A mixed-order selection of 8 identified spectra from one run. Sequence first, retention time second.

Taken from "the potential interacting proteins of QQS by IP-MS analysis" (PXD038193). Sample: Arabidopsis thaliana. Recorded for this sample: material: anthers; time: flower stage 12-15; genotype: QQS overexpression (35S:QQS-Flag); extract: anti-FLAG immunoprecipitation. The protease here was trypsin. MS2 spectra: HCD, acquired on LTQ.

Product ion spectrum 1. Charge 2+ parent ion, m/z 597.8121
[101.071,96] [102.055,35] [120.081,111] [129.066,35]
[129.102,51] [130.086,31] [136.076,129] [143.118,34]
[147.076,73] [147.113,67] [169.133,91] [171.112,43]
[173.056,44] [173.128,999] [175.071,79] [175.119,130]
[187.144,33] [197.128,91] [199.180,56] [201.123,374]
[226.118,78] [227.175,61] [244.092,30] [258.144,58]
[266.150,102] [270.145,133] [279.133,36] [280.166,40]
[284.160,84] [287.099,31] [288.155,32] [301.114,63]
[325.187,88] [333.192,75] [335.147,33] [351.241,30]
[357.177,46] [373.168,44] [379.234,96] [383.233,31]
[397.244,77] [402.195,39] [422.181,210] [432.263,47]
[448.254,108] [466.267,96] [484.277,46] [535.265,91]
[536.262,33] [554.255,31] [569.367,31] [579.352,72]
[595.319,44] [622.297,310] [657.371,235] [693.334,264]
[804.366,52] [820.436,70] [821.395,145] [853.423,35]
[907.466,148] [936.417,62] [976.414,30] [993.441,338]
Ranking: {"SSISYPQVWK": "99%"}
Marked peaks: 101.071 = Q immonium, 129.102 = y1-H2O, 130.086 = y1-NH3, 136.076 = Y immonium, 147.076 = a2, 147.113 = y1, 175.071 = b2, 270.145 = b3-H2O, 288.155 = b3, 333.192 = y2, 357.177 = b4-H2O, 432.263 = y3, 657.371 = y5, 820.436 = y6, 907.466 = y7
RT (min): 34.2

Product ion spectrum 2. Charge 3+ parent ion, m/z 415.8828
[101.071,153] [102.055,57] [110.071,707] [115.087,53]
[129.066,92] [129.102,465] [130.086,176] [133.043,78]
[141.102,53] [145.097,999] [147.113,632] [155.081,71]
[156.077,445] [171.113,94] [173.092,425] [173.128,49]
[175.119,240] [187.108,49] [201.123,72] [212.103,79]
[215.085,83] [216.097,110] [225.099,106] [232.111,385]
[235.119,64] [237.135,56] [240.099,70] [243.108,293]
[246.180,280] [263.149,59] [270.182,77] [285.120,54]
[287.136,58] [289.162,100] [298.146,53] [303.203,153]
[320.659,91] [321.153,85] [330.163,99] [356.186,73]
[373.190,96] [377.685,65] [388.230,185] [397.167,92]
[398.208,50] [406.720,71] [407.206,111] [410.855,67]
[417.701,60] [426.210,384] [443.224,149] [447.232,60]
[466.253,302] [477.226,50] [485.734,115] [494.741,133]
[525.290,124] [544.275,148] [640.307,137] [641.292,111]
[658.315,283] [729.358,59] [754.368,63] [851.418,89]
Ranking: {"LSYKNDHVNR": "99%"}
Marked peaks: 110.071 = H immonium, 173.128 = a2, 175.119 = y1, 201.123 = b2, 263.149 = y4(2+), 289.162 = y2, 320.659 = y5(2+), 377.685 = y6(2+), 388.230 = y3, 525.290 = y4, 640.307 = y5, 754.368 = y6
RT (min): 6.8

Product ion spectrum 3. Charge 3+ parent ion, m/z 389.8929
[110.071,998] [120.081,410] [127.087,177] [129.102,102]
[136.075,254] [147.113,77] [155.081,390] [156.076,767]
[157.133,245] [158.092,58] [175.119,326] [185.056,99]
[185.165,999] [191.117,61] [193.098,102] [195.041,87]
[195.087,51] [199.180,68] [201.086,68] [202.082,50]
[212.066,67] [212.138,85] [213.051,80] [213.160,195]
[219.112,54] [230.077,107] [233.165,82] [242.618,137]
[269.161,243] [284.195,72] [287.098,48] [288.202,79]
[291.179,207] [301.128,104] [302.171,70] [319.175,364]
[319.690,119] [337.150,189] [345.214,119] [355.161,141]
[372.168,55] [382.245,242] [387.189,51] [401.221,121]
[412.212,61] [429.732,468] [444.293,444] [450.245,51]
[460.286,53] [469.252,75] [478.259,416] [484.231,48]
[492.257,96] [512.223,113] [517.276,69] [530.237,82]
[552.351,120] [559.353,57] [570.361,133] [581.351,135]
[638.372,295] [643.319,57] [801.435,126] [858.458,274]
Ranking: {"VIPGYGHGVLR": "99%"}
Marked peaks: 110.071 = H immonium, 127.087 = internal PG-CO, 136.075 = Y immonium, 155.081 = internal PG, 158.092 = y1-NH3, 175.119 = y1, 185.165 = a2, 195.087 = internal GH, 213.160 = b2, 288.202 = y2, 291.179 = y5(2+), 319.175 = y9(3+), 319.690 = y6(2+), 401.221 = y7(2+), 429.732 = y8(2+), 444.293 = y4, 478.259 = y9(2+), 512.223 = internal PGYGH, 581.351 = y5, 638.372 = y6, 801.435 = y7, 858.458 = y8
RT (min): 21.9

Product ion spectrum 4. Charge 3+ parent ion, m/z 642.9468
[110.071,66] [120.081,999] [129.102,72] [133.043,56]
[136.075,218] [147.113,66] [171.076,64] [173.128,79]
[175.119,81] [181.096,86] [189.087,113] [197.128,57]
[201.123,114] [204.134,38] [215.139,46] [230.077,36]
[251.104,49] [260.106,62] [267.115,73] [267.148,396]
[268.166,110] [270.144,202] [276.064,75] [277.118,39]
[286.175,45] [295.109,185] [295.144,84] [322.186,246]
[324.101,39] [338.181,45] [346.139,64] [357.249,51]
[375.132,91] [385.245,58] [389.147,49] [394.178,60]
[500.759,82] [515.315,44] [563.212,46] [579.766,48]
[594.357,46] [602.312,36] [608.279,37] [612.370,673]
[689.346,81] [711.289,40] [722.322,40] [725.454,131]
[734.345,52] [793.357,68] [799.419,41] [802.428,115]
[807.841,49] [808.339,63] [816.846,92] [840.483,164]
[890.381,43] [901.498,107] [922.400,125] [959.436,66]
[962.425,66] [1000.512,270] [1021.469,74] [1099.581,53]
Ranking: {"FFEEESHVEANGNDFR": "99%"}
Marked peaks: 110.071 = H immonium, 120.081 = F immonium, 175.119 = y1, 267.148 = a2, 295.144 = b2, 322.186 = y2, 579.766 = y10(2+), 608.279 = y5, 722.322 = y6, 793.357 = y7, 807.841 = y14-H2O(2+), 808.339 = y14-NH3(2+), 816.846 = y14(2+), 890.381 = y15(2+), 922.400 = y8, 1021.469 = y9
RT (min): 26.7

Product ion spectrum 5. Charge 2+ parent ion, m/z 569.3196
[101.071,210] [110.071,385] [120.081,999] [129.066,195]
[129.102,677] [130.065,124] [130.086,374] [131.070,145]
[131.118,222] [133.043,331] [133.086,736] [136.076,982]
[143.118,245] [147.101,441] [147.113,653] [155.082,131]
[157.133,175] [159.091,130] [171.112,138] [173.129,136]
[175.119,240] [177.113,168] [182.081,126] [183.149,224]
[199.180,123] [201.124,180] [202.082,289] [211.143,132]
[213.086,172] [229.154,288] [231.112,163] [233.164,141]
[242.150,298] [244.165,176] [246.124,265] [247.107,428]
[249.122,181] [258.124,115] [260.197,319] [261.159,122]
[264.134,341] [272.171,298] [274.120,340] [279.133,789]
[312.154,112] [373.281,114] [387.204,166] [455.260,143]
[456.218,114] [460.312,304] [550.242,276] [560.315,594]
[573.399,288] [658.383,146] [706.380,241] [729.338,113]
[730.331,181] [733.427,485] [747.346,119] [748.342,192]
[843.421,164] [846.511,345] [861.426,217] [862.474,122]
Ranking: {"QYLC[Carbamidomethyl]LSLLK": "99%"}
Marked peaks: 101.071 = a1, 129.102 = y1-H2O, 130.086 = y1-NH3, 133.043 = C(cam) immonium, 136.076 = Y immonium, 147.113 = y1, 260.197 = y2, 264.134 = a2, 274.120 = b2-H2O, 373.281 = y3, 387.204 = b3-H2O, 460.312 = y4, 560.315 = precursor-H2O(2+), 573.399 = y5, 733.427 = y6, 747.346 = b6-H2O, 846.511 = y7
RT (min): 47.6

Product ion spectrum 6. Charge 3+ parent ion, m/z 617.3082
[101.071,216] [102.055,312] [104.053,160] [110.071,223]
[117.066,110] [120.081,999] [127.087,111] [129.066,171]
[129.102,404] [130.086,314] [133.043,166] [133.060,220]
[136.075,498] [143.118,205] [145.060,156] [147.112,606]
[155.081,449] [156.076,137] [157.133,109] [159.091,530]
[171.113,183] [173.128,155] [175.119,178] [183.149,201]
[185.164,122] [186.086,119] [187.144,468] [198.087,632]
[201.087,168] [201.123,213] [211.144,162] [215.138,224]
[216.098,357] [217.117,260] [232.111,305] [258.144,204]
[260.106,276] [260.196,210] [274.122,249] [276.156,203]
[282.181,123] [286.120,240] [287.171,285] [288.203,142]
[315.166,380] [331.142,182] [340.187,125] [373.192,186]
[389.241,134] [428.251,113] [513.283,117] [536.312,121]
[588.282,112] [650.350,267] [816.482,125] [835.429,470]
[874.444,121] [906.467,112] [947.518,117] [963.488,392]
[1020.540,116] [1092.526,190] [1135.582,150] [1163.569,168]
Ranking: {"GSAVIC[Carbamidomethyl]VAEGAGQNFLEK": "99%"}
Marked peaks: 101.071 = Q immonium, 102.055 = E immonium, 117.066 = a2, 120.081 = F immonium, 129.102 = y1-H2O, 130.086 = y1-NH3, 133.043 = C(cam) immonium, 145.060 = b2, 147.112 = y1, 186.086 = internal GAG, 198.087 = b3-H2O, 216.098 = b3, 258.144 = y2-H2O, 276.156 = y2, 287.171 = a4, 315.166 = b4, 331.142 = internal C[Carbamidomethyl]VA, 373.192 = internal VIC[Carbamidomethyl], 389.241 = y3, 428.251 = b5, 536.312 = y4, 588.282 = b6, 650.350 = y5, 835.429 = y7, 906.467 = y8, 963.488 = y9, 1092.526 = y10, 1163.569 = y11
RT (min): 46.9

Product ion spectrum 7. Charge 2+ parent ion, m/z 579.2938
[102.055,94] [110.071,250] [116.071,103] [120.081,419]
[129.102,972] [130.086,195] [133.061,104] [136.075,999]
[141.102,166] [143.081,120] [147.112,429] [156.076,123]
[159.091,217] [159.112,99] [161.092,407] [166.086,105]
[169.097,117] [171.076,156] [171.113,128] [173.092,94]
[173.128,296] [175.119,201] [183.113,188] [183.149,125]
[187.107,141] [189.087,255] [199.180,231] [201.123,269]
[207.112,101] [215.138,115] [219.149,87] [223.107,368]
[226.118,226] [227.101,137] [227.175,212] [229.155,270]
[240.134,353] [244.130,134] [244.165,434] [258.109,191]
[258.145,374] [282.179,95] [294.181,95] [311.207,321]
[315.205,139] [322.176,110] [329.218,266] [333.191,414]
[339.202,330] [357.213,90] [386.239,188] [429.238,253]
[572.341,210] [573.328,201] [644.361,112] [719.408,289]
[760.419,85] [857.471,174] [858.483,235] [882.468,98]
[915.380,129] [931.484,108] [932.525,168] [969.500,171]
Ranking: {"TSSYFSVAAPK": "99%"}
Marked peaks: 120.081 = F immonium, 129.102 = y1-H2O, 130.086 = y1-NH3, 136.075 = Y immonium, 147.112 = y1, 161.092 = a2, 171.076 = b2-H2O, 189.087 = b2, 240.134 = internal AAP, 244.165 = y2, 258.109 = b3-H2O, 258.145 = internal SVA, 315.205 = y3, 339.202 = internal VAAP, 386.239 = y4, 572.341 = y6, 719.408 = y7, 882.468 = y8, 969.500 = y9
RT (min): 26.9

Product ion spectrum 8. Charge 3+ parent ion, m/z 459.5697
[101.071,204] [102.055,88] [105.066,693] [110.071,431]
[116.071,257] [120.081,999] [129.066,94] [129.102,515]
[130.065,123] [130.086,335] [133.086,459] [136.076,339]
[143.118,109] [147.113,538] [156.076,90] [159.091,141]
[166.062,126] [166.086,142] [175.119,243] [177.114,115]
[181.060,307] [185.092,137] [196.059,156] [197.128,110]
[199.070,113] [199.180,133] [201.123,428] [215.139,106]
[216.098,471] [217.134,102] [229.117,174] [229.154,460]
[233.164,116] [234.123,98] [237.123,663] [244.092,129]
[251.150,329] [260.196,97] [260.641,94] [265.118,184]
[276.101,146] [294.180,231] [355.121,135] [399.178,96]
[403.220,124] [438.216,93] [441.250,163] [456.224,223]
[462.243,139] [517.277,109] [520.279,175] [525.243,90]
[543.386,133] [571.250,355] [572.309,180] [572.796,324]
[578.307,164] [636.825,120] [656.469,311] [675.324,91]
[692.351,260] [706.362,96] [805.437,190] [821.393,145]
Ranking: {"SQQDLLNHFFK": "99%"}
Marked peaks: 101.071 = Q immonium, 110.071 = H immonium, 120.081 = F immonium, 129.102 = y1-H2O, 130.086 = y1-NH3, 147.113 = y1, 199.070 = b2-NH3, 216.098 = b2, 294.180 = y2, 399.178 = internal NHF, 403.220 = y6(2+), 441.250 = y3, 517.277 = y8(2+), 572.796 = y9-NH3(2+), 578.307 = y4, 636.825 = y10-NH3(2+), 675.324 = y5-NH3, 692.351 = y5, 805.437 = y6
RT (min): 43.8